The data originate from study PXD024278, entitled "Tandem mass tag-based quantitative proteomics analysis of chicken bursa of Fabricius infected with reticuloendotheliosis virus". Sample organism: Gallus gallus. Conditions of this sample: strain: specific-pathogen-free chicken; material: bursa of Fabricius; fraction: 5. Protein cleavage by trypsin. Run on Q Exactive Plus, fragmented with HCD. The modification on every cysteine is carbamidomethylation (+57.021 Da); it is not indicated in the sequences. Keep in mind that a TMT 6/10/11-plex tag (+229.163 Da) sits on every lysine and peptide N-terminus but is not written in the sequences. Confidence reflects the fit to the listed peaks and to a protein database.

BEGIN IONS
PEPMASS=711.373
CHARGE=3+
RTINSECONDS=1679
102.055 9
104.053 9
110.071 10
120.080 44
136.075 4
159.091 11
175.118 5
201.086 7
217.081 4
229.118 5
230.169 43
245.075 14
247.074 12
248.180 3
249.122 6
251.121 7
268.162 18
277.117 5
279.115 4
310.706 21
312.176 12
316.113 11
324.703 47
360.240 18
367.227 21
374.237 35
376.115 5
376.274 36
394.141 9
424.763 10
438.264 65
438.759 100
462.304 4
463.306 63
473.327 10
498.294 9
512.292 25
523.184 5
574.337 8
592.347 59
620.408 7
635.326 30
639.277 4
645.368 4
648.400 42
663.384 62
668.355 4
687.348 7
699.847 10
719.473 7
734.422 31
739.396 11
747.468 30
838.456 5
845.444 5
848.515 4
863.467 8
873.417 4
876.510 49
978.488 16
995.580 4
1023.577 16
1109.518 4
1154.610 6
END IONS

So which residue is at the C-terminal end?
K, lysine.

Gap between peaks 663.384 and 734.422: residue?
The spacing of 71.038 matches alanine (A), whose residue mass is 71.037.

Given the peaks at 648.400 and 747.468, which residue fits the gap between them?
The difference is 99.068, which corresponds to valine (V), residue mass 99.068.

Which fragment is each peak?
376.274 y1 +K, 463.306 y2 +S, 592.347 y3 +E, 663.384 y4 +A, 734.422 y5 +A, 863.467 y6 +E, 978.488 y7 +D, 367.227 b1 +H, 438.264 b2 +A, 268.162 b3^2+ +P, 648.400 b4 +L, 324.703 b4^2+, 747.468 b5 +V, 374.237 b5^2+, 876.510 b6 +E, 438.759 b6^2+, 1023.577 b7 +F, 512.292 b7^2+, 1154.610 b8 +M, 635.326 b9^2+ +D, 699.847 b10^2+ +E, 574.337 y3-H2O, 645.368 y4-H2O, 845.444 y6-H2O, 620.408 a4, 719.473 a5, 848.515 a6, 995.580 a7, 201.086 int(EA), 217.081 int(ES), 229.118 int(VE), 245.075 int(DE), 247.074 int(MD), 249.122 int(EF-CO), 251.121 int(FM-CO), 277.117 int(EF), 279.115 int(FM), 316.113 int(DEA), 376.115 int(MDE), 394.141 int(FMD), 523.184 int(EFMD), 102.055 Imm-E, 104.053 Imm-M, 110.071 Imm-H, 120.080 Imm-F, 230.169 cleaved tag

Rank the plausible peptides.
HAPLVEFMDEAAESK (99%)